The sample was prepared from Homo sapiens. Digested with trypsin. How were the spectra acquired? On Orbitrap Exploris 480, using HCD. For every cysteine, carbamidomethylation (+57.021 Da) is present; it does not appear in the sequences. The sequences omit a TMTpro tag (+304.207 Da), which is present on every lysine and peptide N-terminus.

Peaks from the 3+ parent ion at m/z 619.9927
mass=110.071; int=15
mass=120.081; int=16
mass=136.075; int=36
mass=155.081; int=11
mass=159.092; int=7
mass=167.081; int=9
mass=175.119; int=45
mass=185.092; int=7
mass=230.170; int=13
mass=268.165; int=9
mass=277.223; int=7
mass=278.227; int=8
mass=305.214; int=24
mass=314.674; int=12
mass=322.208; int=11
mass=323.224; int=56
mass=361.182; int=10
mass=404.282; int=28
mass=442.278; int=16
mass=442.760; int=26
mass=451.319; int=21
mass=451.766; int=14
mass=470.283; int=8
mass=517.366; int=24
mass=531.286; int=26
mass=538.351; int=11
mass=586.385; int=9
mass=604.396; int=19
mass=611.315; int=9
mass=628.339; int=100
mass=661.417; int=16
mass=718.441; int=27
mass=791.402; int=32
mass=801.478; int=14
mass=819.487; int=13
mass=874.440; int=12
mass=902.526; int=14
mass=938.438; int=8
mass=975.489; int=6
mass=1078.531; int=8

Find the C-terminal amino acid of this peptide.
The residue is arginine (R).

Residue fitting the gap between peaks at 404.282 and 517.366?
The spacing of 113.084 matches leucine or isoleucine (L/I), whose residue mass is 113.084.

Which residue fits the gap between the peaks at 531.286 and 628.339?
It works out to 97.053, which fits proline (P) (residue mass 97.053).

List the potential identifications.
- VLSGGTTM(+15.99)YPGIADR	confident, 99%

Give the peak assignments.
628.339,y6+
175.119,y1+
136.075,Imm-Y
791.402,y7+
404.282,b1+
718.441,b5+
531.286,y5+
305.214,tag ion
517.366,b2+
604.396,b3+
661.417,b4+
801.478,b6-H2O+
902.526,b7-H2O+
819.487,b6+
874.440,y8-CH4SO+
314.674,y6++
155.081,PG internal
361.182,y3+
268.165,PGI internal
611.315,y6-NH3+
586.385,b3-H2O+
938.438,y8+
975.489,y9-CH4SO+

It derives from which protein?
Actin, cytoplasmic 2 (ACTG1, P63261), residues 298 to 312 (other genes whose proteins hold it: 4).

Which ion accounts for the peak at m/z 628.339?
The peak at m/z 628.339 is assigned to y6+, which represents the last 6 residues (PGIADR), charge 1+.